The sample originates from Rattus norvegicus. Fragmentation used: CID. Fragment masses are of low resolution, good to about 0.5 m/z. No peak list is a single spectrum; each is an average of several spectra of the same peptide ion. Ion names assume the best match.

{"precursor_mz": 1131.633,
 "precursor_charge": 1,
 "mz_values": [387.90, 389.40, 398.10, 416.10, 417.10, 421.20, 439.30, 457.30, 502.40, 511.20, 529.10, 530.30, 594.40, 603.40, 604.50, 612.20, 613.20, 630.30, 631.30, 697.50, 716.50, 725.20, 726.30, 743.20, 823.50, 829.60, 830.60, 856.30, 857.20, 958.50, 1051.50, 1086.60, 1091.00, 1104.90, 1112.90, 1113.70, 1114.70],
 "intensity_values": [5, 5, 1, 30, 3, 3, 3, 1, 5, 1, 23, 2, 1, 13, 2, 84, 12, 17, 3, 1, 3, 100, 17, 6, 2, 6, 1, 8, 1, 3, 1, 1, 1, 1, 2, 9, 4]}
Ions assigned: 416.10 is b3; 417.10 is b3 isotope; 502.40 is y4; 529.10 is b4; 603.40 is y5; 604.50 is y5 isotope; 612.20 is b5-H2O; 613.20 is b5-H2O isotope; 630.30 is b5; 631.30 is b5 isotope; 716.50 is y6; 725.20 is b6-H2O; 726.30 is b6-H2O isotope; 829.60 is y7; 830.60 is y7 isotope; 1113.70 is precursor-H2O
Candidate peptides: {"[Acetyl]-MELITILEK": "very strong, 99%"}
Mods: acetylation on the N-terminus
Monoisotopic mass: 1130.6257 Da
Matched intensity: 86%
Source protein: Importin subunit beta-1 (Kpnb1, P52296)
Position in protein: 1-9